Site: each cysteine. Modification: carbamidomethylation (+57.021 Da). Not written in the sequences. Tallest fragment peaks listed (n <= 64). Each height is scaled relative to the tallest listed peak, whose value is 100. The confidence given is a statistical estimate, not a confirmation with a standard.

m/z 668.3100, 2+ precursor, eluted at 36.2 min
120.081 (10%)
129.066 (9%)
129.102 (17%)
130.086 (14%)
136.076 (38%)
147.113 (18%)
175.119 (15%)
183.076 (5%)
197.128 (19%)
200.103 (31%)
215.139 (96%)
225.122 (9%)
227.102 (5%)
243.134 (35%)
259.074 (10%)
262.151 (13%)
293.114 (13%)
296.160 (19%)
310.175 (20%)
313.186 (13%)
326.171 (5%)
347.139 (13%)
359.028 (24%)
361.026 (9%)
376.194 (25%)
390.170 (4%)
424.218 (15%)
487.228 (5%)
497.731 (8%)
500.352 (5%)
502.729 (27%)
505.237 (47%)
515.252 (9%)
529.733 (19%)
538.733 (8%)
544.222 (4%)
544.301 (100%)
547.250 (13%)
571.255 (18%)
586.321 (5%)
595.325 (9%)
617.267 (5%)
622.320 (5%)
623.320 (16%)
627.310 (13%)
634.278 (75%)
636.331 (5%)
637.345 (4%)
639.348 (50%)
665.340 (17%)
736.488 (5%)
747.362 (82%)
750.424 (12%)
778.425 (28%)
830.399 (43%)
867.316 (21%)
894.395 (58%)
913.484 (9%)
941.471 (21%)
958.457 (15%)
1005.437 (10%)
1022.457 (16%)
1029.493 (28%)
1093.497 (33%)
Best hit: EIAQM[Oxidation]LEENSR
Confidence: high
Modifications: oxidation on M5; Formula: C53H90N16O22S; Error: -6.1 ppm; Source protein: Tropomodulin-2 (TMOD2, Q9NZR1); Protein positions: 303-313; Protein's organism: Homo sapiens; Observed mass: 1334.605 Da
Interpreted peaks: 175.119 is y1, 262.151 is y2, 376.194 is y3, 505.237 is y4, 634.278 is y5, 747.362 is y6, 894.395 is y7, 1022.457 is y8, 1093.497 is y9, 547.250 is y9²⁺, 243.134 is b2, 487.228 is y4-H2O, 830.399 is y7-CH4SO, 958.457 is y8-CH4SO, 1005.437 is y8-NH3, 502.729 is y8-H2O²⁺, 1029.493 is y9-CH4SO, 515.252 is y9-CH4SO²⁺, 538.733 is y9-NH3²⁺, 225.122 is b2-H2O, 296.160 is b3-H2O, 424.218 is b4-H2O, 571.255 is b5-H2O, 215.139 is a2, 200.103 is internal AQ, 313.186 is internal IAQ, 347.139 is internal AQM[Oxidation], 390.170 is internal M[Oxidation]LE

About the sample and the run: Derived from Homo sapiens. Precursors were fragmented using HCD.